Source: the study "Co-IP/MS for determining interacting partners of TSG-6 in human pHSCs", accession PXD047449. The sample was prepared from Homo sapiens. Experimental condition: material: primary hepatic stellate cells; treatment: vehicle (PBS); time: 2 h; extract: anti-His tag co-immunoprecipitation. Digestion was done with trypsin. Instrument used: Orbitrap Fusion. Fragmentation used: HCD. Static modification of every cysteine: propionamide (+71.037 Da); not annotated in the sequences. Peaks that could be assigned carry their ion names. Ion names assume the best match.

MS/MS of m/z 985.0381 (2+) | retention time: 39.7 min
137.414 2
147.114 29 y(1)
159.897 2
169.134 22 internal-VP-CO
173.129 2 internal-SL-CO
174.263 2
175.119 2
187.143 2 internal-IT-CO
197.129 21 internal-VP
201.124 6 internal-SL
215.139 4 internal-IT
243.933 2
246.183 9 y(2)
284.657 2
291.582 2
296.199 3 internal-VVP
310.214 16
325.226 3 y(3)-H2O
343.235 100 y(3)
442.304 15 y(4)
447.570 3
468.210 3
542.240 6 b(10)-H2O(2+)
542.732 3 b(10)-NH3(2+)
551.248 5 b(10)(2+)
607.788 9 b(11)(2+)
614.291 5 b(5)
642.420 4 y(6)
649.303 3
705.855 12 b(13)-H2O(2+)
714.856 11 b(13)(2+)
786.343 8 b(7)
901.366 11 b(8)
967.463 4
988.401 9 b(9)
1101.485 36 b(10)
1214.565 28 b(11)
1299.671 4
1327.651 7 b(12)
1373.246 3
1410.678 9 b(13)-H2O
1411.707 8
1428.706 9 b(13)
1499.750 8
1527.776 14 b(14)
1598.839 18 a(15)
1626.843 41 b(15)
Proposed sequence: RAEQEGDDSLLITVVPVK
Conf.: very high
Molecular formula: C85H145N23O30
Calculated mass: 1968.0528 Da
Bonds covered: 12 of 17
Source protein: Isoform 2 of Nexilin (NEXN, Q0ZGT2-2)
Organism: Homo sapiens
Order not fixed by the main ion series: R1-E5, G6-D7